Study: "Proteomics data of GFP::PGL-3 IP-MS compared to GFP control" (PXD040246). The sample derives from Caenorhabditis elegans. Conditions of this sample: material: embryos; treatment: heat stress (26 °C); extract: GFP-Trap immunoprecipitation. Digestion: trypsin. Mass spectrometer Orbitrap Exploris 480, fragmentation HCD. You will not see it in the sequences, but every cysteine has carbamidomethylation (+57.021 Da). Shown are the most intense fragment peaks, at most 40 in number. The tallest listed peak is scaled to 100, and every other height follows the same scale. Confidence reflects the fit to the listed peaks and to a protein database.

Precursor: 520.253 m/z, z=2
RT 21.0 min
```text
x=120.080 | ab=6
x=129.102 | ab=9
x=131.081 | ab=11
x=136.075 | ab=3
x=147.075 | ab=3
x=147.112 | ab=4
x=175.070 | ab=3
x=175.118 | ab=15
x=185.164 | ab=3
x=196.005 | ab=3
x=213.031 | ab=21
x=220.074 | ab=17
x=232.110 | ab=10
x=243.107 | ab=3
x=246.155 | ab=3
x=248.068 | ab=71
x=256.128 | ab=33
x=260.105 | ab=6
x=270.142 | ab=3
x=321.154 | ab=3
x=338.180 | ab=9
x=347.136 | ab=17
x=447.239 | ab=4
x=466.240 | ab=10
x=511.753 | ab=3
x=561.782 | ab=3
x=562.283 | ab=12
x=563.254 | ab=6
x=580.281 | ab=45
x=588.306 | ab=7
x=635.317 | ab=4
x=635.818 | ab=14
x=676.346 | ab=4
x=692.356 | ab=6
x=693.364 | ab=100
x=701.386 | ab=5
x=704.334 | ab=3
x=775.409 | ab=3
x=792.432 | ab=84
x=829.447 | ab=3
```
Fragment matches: y1 +R 175.12; y2 +Y 338.18; y3 +Q 466.24; y4 +N 580.28; y5 +L 693.36; y6 +V 792.43; b2 +SC 248.07; b3 +V 347.14; y2-NH3 321.15; y4-NH3 563.25; y6-NH3 775.41; a2 220.07; int. CV-CO 232.11; int. NQ 243.11; int. CV 260.11; imm Y 136.08
Possible identities:
1. SCVLNQYR [high]
Molecular formula: C43H70N14O14S
Matched intensity: 70%
From protein: E3 UFM1-protein ligase 1 homolog (ufl-1, Q17750)
Observed mass: 1038.491 Da